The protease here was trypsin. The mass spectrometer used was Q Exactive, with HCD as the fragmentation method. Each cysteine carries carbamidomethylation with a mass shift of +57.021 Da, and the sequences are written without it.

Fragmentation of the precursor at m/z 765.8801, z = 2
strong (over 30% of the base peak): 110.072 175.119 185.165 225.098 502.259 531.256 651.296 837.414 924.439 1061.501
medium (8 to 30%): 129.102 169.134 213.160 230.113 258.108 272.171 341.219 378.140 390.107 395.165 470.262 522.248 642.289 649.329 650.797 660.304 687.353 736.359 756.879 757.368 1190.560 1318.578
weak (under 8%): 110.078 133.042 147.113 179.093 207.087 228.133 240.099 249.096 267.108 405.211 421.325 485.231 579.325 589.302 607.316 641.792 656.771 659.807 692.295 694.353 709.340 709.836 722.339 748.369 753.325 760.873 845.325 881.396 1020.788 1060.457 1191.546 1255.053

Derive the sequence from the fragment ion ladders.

Given a precursor m/z of 765.8801 and a charge of 2+, the neutral mass equals 1529.746 Da.

Series: y; read from: C-terminus; start: water plus a proton (19.018):
y1 175.119: +156.101 = R
y3 405.211: +230.092 = a gap (could be E + T, or M + V, in either order)
y4 502.259: +97.048 = P
y5 649.329: +147.070 = F
y6 736.359: +87.030 = S
y7 837.414: +101.055 = T
y8 924.439: +87.025 = S
y9 1061.501: +137.062 = H
y10 1190.560: +129.059 = E
MH+ exceeds the last y ion by 340.19, corresponding to a gap (residues unknown)

The b series is read from the N-terminus and starts from a proton (1.007):
b2 213.160: +212.153 = a gap (could be L/I + V, in either order)
b3 341.219: +128.059 = Q
b4 470.262: +129.043 = E
b5 607.316: +137.054 = H
b6 694.353: +87.037 = S

Result: (212.153 Da)QEHSTSFP(230.092 Da)R, incomplete where a mass is shown.

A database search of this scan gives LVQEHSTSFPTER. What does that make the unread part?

212.153 Da is LV, whose residues add up to 212.152.
230.092 Da is TE, whose residues add up to 230.090.
Peptide mass: 1529.747 Da (calculated).

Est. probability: 99%
Peak identities:
* 110.07 = immonium H
* 175.12 = y1
* 185.17 = a2
* 207.09 = int(HS-H2O)
* 213.16 = b2
* 225.10 = int(HS)
* 228.13 = int(VQ)
* 230.11 = int(QE-CO)
* 240.10 = int(QE-H2O)
* 249.10 = int(EH-H2O)
* 258.11 = int(QE)
* 267.11 = int(EH)
* 341.22 = b3
* 395.17 = int(QEH)
* 405.21 = y3
* 470.26 = b4
* 485.23 = y4-NH3
* 502.26 = y4
* 522.25 = y9-H2O++
* 531.26 = y9++
* 579.33 = a5
* 589.30 = b5-H2O
* 607.32 = b5
* 649.33 = y5
* 650.80 = y11-H2O++
* 651.30 = y11-NH3++
* 659.81 = y11++
* 660.30 = y11++ iso1
* 694.35 = b6
* 709.34 = y12++
* 709.84 = y12++ iso1
* 736.36 = y6
* 756.88 = p-H2O++
* 757.37 = p-NH3++
* 837.41 = y7
* 924.44 = y8
* 1061.50 = y9
* 1190.56 = y10
* 1318.58 = y11